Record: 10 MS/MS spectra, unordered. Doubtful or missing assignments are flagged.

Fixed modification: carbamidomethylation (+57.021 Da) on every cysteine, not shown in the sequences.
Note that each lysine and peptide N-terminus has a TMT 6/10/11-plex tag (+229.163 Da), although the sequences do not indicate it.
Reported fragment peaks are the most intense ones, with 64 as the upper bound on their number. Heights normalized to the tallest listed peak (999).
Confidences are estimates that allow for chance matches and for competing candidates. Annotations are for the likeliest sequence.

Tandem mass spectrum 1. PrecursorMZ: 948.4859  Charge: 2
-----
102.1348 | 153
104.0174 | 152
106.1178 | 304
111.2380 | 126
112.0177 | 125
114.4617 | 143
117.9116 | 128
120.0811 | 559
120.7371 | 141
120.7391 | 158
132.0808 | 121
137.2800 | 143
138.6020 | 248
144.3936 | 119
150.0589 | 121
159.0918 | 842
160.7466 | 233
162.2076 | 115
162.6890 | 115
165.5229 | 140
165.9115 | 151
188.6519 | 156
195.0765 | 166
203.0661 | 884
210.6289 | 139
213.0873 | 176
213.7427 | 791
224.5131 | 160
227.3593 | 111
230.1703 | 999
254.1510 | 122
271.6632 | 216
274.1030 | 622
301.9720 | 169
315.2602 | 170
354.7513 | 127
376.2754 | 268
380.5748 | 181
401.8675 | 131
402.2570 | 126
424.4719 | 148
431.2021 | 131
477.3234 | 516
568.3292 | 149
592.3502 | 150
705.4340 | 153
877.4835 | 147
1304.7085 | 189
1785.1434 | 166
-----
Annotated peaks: none made
Sequence: no peptide assigned

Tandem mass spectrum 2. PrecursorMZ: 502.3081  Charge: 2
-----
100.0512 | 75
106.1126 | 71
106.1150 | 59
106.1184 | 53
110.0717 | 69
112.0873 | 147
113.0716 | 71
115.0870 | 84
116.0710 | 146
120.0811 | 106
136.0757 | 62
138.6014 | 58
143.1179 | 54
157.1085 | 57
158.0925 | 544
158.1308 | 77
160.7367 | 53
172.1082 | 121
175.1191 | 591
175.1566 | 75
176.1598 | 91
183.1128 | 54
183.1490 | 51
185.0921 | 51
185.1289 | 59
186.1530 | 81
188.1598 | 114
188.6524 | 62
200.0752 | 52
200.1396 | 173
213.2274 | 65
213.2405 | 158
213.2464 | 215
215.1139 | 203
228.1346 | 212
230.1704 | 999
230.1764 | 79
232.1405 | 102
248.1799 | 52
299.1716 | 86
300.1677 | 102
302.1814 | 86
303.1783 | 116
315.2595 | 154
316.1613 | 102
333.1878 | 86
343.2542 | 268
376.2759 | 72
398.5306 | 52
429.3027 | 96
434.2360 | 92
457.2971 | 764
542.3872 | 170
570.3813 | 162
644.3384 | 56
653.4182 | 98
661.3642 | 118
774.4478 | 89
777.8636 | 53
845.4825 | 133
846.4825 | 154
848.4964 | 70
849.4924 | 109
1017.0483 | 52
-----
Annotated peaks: 175.1191 [y_1], 232.1405 [y_2], 333.1878 [y_3], 434.2360 [y_4], 661.3642 [y_6], 343.2542 [b_1], 457.2971 [b_2], 570.3813 [b_3], 157.1085 [y_1-H2O], 158.0925 [y_1-NH3], 215.1139 [y_2-NH3], 316.1613 [y_3-NH3], 644.3384 [y_6-NH3], 653.4182 [b_4-H2O], 315.2595 [a_1], 429.3027 [a_2], 542.3872 [a_3], 200.1396 [internal NI-CO], 228.1346 [internal NI], 112.0873 [imm. R-NH3], 230.1704 [cleaved tag]
Sequence: LNITTGR, probability 90%
Monoisotopic mass: 1002.6025 Da
Mass error: -0.8 ppm
Protein: Ribbon, isoform C (rib, A0A0B4KFC4)

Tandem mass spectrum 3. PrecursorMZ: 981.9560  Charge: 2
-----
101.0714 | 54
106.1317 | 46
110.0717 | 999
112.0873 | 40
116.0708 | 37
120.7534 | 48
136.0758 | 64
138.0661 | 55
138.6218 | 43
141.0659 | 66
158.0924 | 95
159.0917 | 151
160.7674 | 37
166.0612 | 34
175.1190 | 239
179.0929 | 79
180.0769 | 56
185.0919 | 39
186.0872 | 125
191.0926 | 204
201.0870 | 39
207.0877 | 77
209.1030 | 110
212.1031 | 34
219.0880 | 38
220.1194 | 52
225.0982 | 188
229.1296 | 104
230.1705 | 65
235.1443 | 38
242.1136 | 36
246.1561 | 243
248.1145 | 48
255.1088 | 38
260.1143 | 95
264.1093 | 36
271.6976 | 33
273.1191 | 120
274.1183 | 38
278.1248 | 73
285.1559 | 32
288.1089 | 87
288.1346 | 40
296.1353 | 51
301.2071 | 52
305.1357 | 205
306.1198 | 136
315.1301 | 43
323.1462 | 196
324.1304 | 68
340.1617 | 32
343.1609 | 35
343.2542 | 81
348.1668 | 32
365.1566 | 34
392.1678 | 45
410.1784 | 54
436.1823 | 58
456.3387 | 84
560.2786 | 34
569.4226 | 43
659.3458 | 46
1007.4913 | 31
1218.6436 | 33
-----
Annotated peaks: none made
Sequence: none found

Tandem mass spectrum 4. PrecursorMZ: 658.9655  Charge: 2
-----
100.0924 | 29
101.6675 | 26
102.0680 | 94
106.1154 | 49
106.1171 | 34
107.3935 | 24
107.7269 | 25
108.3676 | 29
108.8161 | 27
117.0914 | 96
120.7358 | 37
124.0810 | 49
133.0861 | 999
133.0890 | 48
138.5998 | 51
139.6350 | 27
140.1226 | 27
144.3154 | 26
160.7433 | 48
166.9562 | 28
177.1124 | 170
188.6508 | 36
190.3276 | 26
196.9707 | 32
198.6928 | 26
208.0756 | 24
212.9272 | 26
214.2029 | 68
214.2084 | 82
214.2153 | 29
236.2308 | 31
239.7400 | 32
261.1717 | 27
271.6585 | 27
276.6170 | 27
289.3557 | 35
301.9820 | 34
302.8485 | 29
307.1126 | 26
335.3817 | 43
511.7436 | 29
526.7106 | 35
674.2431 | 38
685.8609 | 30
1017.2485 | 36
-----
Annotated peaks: none made
Sequence: not identified

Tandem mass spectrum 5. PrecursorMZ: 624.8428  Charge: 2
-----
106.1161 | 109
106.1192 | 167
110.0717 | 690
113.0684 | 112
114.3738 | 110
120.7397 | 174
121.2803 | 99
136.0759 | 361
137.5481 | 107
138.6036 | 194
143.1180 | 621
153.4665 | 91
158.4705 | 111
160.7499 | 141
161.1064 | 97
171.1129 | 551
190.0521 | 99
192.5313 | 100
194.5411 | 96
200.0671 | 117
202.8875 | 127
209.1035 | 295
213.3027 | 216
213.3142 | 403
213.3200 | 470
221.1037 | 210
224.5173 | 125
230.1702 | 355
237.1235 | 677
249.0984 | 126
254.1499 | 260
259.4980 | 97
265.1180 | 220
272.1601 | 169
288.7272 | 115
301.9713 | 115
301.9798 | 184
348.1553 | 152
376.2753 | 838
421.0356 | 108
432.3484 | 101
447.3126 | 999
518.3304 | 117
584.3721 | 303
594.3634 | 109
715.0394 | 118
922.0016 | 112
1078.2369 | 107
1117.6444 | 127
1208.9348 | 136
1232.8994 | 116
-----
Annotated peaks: none made
Sequence: no peptide assigned

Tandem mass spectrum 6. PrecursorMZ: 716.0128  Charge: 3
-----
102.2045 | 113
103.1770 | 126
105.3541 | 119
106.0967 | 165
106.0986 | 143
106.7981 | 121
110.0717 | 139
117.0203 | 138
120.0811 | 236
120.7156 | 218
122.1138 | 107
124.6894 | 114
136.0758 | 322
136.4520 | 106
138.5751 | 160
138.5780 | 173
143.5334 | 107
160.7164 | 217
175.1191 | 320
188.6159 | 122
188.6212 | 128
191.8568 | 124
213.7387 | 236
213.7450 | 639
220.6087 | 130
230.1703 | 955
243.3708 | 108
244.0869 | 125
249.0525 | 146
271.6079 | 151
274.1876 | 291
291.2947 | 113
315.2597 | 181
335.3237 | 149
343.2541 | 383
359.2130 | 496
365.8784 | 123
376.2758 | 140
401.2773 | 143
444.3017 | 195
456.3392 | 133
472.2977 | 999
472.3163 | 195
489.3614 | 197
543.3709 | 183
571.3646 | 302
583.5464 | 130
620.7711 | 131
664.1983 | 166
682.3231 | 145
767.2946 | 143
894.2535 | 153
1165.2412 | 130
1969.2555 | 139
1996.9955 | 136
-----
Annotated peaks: none made
Sequence: not identified

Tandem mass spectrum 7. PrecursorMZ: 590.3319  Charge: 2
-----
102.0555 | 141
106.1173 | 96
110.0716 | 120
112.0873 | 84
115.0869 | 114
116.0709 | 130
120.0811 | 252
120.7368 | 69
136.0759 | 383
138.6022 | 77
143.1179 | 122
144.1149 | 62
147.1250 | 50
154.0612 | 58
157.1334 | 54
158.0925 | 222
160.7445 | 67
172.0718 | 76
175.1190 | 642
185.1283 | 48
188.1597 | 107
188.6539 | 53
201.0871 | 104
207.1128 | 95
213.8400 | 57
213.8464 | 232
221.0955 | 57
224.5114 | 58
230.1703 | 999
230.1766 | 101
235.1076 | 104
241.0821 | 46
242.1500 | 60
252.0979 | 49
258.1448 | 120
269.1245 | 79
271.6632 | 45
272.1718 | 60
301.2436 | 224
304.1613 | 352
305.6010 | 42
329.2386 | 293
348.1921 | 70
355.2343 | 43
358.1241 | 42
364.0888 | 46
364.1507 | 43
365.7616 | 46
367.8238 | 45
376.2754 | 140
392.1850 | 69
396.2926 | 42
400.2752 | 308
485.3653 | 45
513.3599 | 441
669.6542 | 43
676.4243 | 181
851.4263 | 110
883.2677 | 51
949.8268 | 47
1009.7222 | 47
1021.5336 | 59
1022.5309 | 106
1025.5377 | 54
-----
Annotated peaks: 175.1190 [y_1], 304.1613 [y_2], 851.4263 [y_7], 329.2386 [b_1], 400.2752 [b_2], 513.3599 [b_3], 676.4243 [b_4], 158.0925 [y_1-NH3], 301.2436 [a_1], 485.3653 [a_3], 348.1921 [internal ALY], 364.1507 [internal YAE], 102.0555 [imm. E], 112.0873 [imm. R-NH3], 136.0759 [imm. Y], 230.1703 [cleaved tag]
Sequence: VALYAEER, probability 80%; other, probability 20%

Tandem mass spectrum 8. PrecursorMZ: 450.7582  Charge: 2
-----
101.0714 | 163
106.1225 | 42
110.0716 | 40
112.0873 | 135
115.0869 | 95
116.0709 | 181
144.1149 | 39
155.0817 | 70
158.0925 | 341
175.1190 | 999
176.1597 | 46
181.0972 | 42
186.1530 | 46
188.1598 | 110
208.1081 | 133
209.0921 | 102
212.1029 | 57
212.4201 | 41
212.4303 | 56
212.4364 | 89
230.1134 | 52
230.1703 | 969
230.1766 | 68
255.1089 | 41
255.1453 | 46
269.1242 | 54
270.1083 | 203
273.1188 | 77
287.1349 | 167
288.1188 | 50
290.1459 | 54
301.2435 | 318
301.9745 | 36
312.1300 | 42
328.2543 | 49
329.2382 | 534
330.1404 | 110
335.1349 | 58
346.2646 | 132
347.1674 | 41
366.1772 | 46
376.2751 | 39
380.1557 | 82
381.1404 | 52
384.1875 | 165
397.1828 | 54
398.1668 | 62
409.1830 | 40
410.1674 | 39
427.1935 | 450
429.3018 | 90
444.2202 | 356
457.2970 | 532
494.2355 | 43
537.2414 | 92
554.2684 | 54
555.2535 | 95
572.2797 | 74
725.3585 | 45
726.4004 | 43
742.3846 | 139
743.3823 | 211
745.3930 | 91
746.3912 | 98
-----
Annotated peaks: none made
Sequence: unassigned

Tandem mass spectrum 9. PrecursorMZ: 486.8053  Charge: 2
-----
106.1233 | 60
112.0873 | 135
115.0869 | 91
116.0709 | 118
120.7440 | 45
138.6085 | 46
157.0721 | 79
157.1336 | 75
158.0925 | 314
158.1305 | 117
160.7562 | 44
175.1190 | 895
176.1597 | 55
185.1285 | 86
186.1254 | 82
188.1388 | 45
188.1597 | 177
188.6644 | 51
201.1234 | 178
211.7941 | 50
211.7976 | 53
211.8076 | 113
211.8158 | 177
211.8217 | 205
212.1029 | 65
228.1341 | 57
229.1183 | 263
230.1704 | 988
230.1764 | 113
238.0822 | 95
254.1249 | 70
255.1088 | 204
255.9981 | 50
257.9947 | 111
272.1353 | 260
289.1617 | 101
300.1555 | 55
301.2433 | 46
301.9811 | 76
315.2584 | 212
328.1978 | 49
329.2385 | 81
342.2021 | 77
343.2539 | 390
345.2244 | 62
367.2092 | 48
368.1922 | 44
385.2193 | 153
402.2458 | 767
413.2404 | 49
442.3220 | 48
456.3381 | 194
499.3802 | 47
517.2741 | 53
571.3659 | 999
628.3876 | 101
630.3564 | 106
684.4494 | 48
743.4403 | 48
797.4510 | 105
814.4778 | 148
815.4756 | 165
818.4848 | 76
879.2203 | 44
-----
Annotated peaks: none made
Sequence: no confident match

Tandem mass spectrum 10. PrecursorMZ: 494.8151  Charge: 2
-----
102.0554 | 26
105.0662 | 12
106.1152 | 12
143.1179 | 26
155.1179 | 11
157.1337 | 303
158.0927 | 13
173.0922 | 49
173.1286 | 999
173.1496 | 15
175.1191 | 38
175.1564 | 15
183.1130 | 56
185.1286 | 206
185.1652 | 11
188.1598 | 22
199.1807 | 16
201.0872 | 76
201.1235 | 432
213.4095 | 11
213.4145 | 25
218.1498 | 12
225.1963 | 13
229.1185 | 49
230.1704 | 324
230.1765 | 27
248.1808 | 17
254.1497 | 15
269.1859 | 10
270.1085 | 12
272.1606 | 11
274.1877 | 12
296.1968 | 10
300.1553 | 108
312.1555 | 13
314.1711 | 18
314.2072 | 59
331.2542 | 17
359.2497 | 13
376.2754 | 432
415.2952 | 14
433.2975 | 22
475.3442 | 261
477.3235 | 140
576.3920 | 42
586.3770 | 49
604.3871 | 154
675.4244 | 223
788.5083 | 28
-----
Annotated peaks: none made
Sequence: unidentified

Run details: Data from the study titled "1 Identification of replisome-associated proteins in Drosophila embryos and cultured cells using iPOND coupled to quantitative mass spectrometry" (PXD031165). The sample was taken from Drosophila melanogaster. Sample conditions: material: whole embryos; time: 3-5 h after egg laying (post-MZT); extract: iPOND streptavidin pull-down of EdU-labelled nascent chromatin; multiplexed conditions: EdU pulse and thymidine chase replicates. enzyme=trypsin. Tandem mass spectra were obtained by HCD.